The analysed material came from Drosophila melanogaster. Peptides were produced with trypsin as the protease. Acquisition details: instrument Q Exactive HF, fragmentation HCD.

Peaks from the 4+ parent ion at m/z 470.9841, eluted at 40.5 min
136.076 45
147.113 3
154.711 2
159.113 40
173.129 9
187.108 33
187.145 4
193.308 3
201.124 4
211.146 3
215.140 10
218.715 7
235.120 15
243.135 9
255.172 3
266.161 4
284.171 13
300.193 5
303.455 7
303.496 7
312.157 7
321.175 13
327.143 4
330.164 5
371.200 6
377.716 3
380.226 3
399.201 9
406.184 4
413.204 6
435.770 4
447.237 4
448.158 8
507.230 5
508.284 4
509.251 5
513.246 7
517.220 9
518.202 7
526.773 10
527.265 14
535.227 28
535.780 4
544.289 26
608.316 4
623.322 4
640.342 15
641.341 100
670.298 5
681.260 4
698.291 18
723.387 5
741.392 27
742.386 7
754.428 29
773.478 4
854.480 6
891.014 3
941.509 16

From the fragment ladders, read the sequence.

At charge 4+, a precursor m/z of 470.9841 gives a neutral mass of 1879.907 Da.

y ions read from the C-terminal end; the starting point is water plus a proton (19.018):
y1 147.113: +128.095 = K
y2 284.171: +137.058 = H
y3 399.201: +115.030 = D
y4 527.265: +128.064 = Q
y5 640.342: +113.077 = L/I
y6 741.392: +101.050 = T
y7 854.480: +113.088 = L/I
y8 941.509: +87.029 = S
Remaining mass between the last y ion and MH+: 939.41 = an unread stretch

b series read N-terminus first; origin at a proton (1.007):
b2 235.120: +234.113 = a gap that fits A + Y, or F + S, or H + P (order open)
b4 406.184: +171.064 = a gap that fits G + N (order open)
b5 535.227: +129.043 = E
b6 698.291: +163.064 = Y

Between the cleavages of b 698.291 and y 941.509, by the precursor mass: 242.12 = a gap that fits E + L/I, or K + N (order open)

The steps fix [gap 234.113][gap 171.064]EY[gap 242.12]SLTLQDHK, where a mass stands for residues that they leave open. I and L are not distinguished.

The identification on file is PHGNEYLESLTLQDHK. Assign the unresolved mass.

Gap 234.113 -> PH (234.112)
Gap 171.064 -> GN (171.064)
Gap 242.12 -> LE (242.127)
Peptide mass: 1879.906 Da (calculated).

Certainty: 99%
Peak identities: Y immonium at 136.076, b5 at 535.227, y6 at 741.392, b6 at 698.291, y8 at 941.509, y5 at 640.342, b2 at 235.120, y4 at 527.265, y2 at 284.171, y9-H2O++ at 526.773, LT internal at 215.140, SL-CO internal at 173.129, y3 at 399.201, LE internal at 243.135, b5-H2O at 517.220, b5-NH3 at 518.202, y7 at 854.480, y6++ at 371.200, y4-H2O at 509.251, a5 at 507.230, y6-H2O at 723.387, a6 at 670.298, b4 at 406.184, y2-H2O at 266.161, SL internal at 201.124, LT-CO internal at 187.145, y5-NH3 at 623.322, b6-NH3 at 681.260, y9++ at 535.780, y1 at 147.113